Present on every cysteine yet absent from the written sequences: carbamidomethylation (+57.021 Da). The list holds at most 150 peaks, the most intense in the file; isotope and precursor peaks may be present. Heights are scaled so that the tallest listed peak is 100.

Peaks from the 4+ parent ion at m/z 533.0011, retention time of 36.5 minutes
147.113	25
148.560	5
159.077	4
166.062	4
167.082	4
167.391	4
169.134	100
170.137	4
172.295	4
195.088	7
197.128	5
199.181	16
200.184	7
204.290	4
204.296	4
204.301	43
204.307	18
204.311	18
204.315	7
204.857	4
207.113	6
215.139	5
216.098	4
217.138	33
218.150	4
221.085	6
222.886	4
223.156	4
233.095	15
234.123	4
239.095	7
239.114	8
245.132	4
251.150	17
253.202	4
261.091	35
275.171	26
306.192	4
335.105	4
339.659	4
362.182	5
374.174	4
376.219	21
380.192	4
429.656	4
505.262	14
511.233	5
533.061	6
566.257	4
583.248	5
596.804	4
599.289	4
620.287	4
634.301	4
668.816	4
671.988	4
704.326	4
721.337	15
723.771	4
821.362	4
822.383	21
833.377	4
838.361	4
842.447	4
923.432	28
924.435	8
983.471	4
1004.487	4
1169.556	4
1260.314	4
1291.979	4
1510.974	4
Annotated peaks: 147.11 y1+, 218.15 y2+, 275.17 y3+, 376.22 y4+, 505.26 y5+, 620.29 y6+, 721.34 y7+, 822.38 y8+, 923.43 y9+, 245.13 b2+, 374.17 b3+, 217.14 a2+, 362.18 int. ELH-H2O, 380.19 int. ELH, 511.23 int. MELH, 924.44 y9+ 13C
Candidate sequences:
  LMELHGEGTTHTTTDETGAK: 0.99
Molecular formula: C87H141N25O35S
Calculated monoisotopic mass: 2127.9743 Da
Bonds covered: 11 of 19
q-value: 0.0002
Observed mass: 2127.975 Da

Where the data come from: Protein digestion was performed with trypsin. The spectra were recorded on Q Exactive.